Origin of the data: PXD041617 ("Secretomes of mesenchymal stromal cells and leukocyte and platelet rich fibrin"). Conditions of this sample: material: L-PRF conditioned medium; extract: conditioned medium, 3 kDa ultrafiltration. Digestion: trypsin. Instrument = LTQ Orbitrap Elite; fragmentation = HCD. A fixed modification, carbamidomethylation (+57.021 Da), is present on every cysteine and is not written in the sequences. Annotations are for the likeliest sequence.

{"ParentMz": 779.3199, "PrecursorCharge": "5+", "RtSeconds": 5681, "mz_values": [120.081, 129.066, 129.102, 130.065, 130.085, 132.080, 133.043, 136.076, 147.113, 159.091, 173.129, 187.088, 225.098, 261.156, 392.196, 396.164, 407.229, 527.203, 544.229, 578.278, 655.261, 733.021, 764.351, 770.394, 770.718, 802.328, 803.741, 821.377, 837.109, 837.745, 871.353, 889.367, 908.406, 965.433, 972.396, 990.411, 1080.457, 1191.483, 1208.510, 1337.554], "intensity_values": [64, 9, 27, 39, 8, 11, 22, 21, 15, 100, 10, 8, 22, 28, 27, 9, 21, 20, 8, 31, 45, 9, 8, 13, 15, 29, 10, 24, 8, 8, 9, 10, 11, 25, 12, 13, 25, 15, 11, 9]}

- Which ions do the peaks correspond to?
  {"y1 +K": 147.113, "y2 +N": 261.156, "y3 +M": 392.196, "y4 +W": 578.278, "y5 +W": 764.351, "y6 +G": 821.377, "y7 +S": 908.406, "y8 +G": 965.433, "y9 +D": 1080.457, "y10 +Q": 1208.510, "y11 +E": 1337.554, "b2 +SH": 225.098, "b4 +NG": 396.164, "b5 +M": 527.203, "b6 +Q": 655.261, "b7 +F": 802.328, "b8 +S": 889.367, "b9 +T": 990.411, "y1-H2O": 129.102, "y1-NH3": 130.085, "y10-NH3": 1191.483, "b8-H2O": 871.353, "b9-H2O": 972.396, "imm F": 120.081, "imm C(cam)": 133.043, "imm W": 159.091}

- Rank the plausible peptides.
  SHNGMQFSTWDNDNDKFEGNCAEQDGSGWWMNK
Conf.: 0.90

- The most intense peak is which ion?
  Ion: imm W. m/z: 159.091. Corresponds to the immonium ion of tryptophan.

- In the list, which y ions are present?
  y1, y2, y3, y4, y5, y6, y7, y8, y9, y10 and y11.

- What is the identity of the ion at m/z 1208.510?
  m/z 1208.510 corresponds to y10, i.e. the last 10 residues (QDGSGWWMNK), charge 1+.